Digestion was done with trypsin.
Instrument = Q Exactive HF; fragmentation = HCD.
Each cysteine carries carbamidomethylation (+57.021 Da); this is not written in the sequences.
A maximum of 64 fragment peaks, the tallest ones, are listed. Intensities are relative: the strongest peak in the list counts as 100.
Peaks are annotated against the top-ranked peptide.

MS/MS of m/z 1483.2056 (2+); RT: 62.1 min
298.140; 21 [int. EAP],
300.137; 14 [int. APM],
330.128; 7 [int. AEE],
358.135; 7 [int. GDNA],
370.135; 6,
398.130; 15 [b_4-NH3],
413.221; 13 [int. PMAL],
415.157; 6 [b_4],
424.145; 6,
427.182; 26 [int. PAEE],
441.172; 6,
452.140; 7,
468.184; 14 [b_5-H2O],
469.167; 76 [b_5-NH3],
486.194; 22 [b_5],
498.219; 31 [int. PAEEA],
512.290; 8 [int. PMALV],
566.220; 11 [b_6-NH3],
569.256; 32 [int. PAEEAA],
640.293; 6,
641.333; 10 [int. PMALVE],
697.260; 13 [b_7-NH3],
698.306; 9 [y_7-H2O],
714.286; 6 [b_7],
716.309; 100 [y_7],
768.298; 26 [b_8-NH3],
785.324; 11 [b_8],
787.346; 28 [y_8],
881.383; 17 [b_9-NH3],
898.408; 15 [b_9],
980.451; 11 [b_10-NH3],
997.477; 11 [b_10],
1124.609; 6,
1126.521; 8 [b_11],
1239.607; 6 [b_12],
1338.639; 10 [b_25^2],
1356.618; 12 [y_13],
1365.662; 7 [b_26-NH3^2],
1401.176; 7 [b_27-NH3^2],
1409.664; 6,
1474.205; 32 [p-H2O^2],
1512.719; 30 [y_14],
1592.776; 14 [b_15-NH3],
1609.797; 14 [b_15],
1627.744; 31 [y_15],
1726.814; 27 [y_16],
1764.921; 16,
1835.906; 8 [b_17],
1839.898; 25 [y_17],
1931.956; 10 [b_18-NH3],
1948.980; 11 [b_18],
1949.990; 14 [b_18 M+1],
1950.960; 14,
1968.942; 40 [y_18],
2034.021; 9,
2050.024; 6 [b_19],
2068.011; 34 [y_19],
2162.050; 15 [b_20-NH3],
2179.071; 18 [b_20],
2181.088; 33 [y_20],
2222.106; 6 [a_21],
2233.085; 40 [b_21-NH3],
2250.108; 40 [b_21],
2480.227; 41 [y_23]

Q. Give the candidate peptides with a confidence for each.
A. QGDNAPMALVELVDRPEITEAPAEEAAE
Certainty: firm
Alternative assignments: none

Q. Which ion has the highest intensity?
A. m/z 716.309 is y_7: the last 7 residues (PAEEAAE), charge 1+.

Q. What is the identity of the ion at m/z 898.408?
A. m/z 898.408 is b_9: the first 9 residues (QGDNAPMAL), charge 1+.